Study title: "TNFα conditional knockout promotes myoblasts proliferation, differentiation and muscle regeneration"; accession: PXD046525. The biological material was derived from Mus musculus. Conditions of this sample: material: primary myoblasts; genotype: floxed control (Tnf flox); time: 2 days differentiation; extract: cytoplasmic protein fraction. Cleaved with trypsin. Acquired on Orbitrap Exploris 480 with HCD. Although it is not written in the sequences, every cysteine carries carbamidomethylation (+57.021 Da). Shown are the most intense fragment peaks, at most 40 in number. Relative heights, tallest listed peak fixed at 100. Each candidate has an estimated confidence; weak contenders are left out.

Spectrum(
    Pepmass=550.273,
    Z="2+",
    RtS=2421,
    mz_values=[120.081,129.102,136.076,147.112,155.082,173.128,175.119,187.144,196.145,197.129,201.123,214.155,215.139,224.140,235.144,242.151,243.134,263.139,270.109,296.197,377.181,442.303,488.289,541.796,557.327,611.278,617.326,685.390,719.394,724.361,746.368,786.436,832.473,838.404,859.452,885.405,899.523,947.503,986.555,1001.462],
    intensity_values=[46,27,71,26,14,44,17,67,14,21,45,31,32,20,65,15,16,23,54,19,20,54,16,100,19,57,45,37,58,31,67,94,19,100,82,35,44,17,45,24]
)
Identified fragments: 147.11 (y1), 885.41 (y7), 215.14 (b2), 838.40 (b7), 129.10 (y1-H2O), 197.13 (b2-H2O), 187.14 (a2), 136.08 (immonium Y)
Candidates:
  TIELMYSDK, highly likely
Modifications: none
Elemental formula: C48H78N10O17S
Bonds covered: 3 of 8
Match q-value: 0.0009
From protein: Ubiquitin carboxyl-terminal hydrolase 25 (Usp25, P57080)
Protein positions: 577-585
Taxon: Mus musculus
Precursor neutral mass: 1098.531 Da
Residues whose order the peaks leave open: T1-I2, E3-S7
Probably co-isolated: LSLTQDPVVK [z=2] - 201.12 (b2), 442.30 (y4), 557.33 (y5), 685.39 (y6), 786.44 (y7), 899.52 (y8), 986.56 (y9)